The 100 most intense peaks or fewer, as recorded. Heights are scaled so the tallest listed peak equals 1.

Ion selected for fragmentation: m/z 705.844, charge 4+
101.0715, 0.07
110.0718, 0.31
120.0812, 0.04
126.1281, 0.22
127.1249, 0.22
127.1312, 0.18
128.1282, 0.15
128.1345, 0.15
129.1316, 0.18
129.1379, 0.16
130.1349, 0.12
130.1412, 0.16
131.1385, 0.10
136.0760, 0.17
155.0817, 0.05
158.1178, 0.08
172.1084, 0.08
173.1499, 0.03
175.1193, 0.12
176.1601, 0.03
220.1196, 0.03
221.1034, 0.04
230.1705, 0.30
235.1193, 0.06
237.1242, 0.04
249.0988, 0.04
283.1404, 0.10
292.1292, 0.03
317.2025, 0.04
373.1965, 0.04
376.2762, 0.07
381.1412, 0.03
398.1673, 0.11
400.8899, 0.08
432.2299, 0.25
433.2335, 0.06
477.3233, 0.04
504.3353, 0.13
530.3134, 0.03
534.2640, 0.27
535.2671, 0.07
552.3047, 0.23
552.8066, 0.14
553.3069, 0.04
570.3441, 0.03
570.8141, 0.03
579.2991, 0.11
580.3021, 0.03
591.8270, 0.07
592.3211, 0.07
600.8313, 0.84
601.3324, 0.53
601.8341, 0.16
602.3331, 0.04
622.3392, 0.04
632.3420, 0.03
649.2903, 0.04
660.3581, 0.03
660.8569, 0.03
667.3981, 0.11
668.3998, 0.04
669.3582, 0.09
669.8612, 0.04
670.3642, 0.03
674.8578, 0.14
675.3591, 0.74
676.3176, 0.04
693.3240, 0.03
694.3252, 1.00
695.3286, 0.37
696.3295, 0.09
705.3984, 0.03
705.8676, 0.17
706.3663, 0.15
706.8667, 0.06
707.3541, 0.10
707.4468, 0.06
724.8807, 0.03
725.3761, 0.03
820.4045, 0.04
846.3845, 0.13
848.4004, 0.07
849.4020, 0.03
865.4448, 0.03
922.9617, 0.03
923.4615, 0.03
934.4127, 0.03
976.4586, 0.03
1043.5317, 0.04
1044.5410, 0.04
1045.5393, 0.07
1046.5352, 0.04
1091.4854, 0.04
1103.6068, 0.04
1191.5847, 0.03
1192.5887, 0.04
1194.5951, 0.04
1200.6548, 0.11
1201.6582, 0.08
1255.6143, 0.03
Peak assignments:
- imm(Q), 101.0715
- imm(H), 110.0718
- imm(F), 120.0812
- tag reporter, 126.1281
- tag reporter, 127.1249
- tag reporter, 127.1312
- tag reporter, 128.1282
- tag reporter, 128.1345
- tag reporter, 129.1316
- tag reporter, 129.1379
- tag reporter, 130.1349
- tag reporter, 130.1412
- tag reporter, 131.1385
- imm(Y), 136.0760
- internal PG, 155.0817
- y1, 175.1193
- tag ion, 230.1705
- internal HP, 235.1193
- internal PGQ, 283.1404
- internal YQ, 292.1292
- b1, 317.2025
- internal DPGQ, 398.1673
- y9+++, 400.8899
- b2, 432.2299
- b2 isotope, 433.2335
- y5, 534.2640
- y5 isotope, 535.2671
- y8++, 552.3047
- y8++ isotope, 552.8066
- y8++ 2nd isotope, 553.3069
- internal PK[TMT6plex]D, 570.3441
- b3, 579.2991
- b3 isotope, 580.3021
- y9-H2O++, 591.8270
- y9-NH3++, 592.3211
- y9++, 600.8313
- y9++ isotope, 601.3324
- y9++ 2nd isotope, 601.8341
- y9++ 3rd isotope, 602.3331
- y6, 649.2903
- y10-H2O++, 660.3581
- y10-H2O++ isotope, 660.8569
- internal PPK[TMT6plex]D, 667.3981
- internal PPK[TMT6plex]D isotope, 668.3998
- y10++, 669.3582
- y10++ isotope, 669.8612
- y10++ 2nd isotope, 670.3642
- b4-H2O, 676.3176
- b4, 694.3252
- b4 isotope, 695.3286
- b4 2nd isotope, 696.3295
- y11-NH3++, 724.8807
- y11-NH3++ isotope, 725.3761
- a6, 820.4045
- b6, 848.4004
- b6 isotope, 849.4020
- y13++, 865.4448
- y14++, 922.9617
- y14++ isotope, 923.4615
- b7, 976.4586
- b8, 1091.4854
- y8, 1103.6068
- y9, 1200.6548
- y9 isotope, 1201.6582
Candidates, best first: {"[TMT6plex]-SDFDPGQDTYQHPPK[TMT6plex]DSSGQR": "99%"}
Elemental formula: C115[13C]8H184N32[15N]2O42 | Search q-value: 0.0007 | Protein match: Aconitate hydratase, mitochondrial (Aco2, Q99KI0) | Protein positions: 535-555 | Taxon: Mus musculus | Neutral mass: 2819.347 Da | Stretches of unproven order: P5-G6, T9-Q11, P14-K15, S17-Q20

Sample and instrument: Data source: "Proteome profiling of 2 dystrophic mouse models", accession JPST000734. The biological material was derived from Mus musculus. Digestion was done with trypsin. Note that the data were acquired on Q Exactive with HCD fragmentation.